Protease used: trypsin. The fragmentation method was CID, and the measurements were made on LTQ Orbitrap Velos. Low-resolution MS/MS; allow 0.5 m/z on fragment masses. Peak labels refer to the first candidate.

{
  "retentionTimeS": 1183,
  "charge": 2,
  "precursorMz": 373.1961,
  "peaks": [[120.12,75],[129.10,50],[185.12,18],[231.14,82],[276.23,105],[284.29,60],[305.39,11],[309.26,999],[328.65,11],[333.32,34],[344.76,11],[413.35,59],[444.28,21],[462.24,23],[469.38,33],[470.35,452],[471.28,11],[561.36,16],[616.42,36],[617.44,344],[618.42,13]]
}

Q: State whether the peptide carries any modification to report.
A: Yes. On the peptide: a heavy SILAC label on R7.

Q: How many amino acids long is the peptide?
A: Length: 7 residues.

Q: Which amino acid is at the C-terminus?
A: R, arginine.

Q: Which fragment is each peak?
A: y2 +VR(+10) (284.29), y3 +E (413.35), y4 +G (470.35), y5 +F (617.44), y5++ (309.26), b2 +GA (129.10), b3 +F (276.23), b4 +G (333.32), b5 +E (462.24), b6 +V (561.36), b5-H2O (444.28), imm F (120.12), y4 isotope (471.28), y5 isotope (618.42)

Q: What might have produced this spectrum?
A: GAFGEVR(+10) - 0.99

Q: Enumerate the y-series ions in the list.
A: y2, y3, y4 and y5.

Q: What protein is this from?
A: Serine/threonine-protein kinase 38 (Stk38, Q91VJ4), residues 98 to 104 (other genes whose proteins hold it: 1).